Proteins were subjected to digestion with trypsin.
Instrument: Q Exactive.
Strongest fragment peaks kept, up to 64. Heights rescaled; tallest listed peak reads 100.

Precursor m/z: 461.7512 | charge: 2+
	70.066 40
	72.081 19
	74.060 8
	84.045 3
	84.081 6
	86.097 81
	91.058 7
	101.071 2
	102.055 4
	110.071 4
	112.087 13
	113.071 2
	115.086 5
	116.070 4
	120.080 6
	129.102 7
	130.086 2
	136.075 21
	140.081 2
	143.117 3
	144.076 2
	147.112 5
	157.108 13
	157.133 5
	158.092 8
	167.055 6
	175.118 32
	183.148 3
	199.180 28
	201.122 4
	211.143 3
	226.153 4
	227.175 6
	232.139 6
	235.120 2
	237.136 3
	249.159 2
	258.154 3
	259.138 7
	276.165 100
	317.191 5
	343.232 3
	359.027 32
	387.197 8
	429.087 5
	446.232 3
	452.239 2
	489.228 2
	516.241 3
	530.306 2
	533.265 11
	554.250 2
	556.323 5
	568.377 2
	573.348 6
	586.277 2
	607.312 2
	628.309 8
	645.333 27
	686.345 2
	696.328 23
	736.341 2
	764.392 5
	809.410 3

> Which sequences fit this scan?
LLYSEAAR (confidence 99%)

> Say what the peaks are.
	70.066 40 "unassigned"
	72.081 19 "unassigned"
	74.060 8 "unassigned"
	84.045 3 "E-H2O immonium"
	84.081 6 "unassigned"
	86.097 81 "L/I immonium"
	91.058 7 "unassigned"
	101.071 2 "unassigned"
	102.055 4 "E immonium"
	110.071 4 "unassigned"
	112.087 13 "R-NH3 immonium"
	113.071 2 "unassigned"
	115.086 5 "unassigned"
	116.070 4 "unassigned"
	120.080 6 "unassigned"
	129.102 7 "unassigned"
	130.086 2 "unassigned"
	136.075 21 "Y immonium"
	140.081 2 "unassigned"
	143.117 3 "unassigned"
	144.076 2 "unassigned"
	147.112 5 "unassigned"
	157.108 13 "y1-H2O"
	157.133 5 "unassigned"
	158.092 8 "y1-NH3"
	167.055 6 "unassigned"
	175.118 32 "y1"
	183.148 3 "unassigned"
	199.180 28 "a2"
	201.122 4 "unassigned"
	211.143 3 "unassigned"
	226.153 4 "unassigned"
	227.175 6 "b2"
	232.139 6 "unassigned"
	235.120 2 "unassigned"
	237.136 3 "unassigned"
	249.159 2 "unassigned"
	258.154 3 "unassigned"
	259.138 7 "unassigned"
	276.165 100 "unassigned"
	317.191 5 "y3"
	343.232 3 "unassigned"
	359.027 32 "unassigned"
	387.197 8 "unassigned"
	429.087 5 "unassigned"
	446.232 3 "y4"
	452.239 2 "unassigned"
	489.228 2 "unassigned"
	516.241 3 "y5-NH3"
	530.306 2 "unassigned"
	533.265 11 "y5"
	554.250 2 "unassigned"
	556.323 5 "unassigned"
	568.377 2 "unassigned"
	573.348 6 "unassigned"
	586.277 2 "unassigned"
	607.312 2 "unassigned"
	628.309 8 "unassigned"
	645.333 27 "unassigned"
	686.345 2 "unassigned"
	696.328 23 "y6"
	736.341 2 "unassigned"
	764.392 5 "unassigned"
	809.410 3 "y7"

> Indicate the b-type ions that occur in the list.
b2.

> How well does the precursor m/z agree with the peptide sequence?
The m/z should be 461.7533 in theory, so the error is -4.5 ppm.

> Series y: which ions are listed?
y1, y3, y4, y5, y6 and y7.

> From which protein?
Chaperonin GroEL (groEL, A0A0K2G9S5), residues 5 to 12.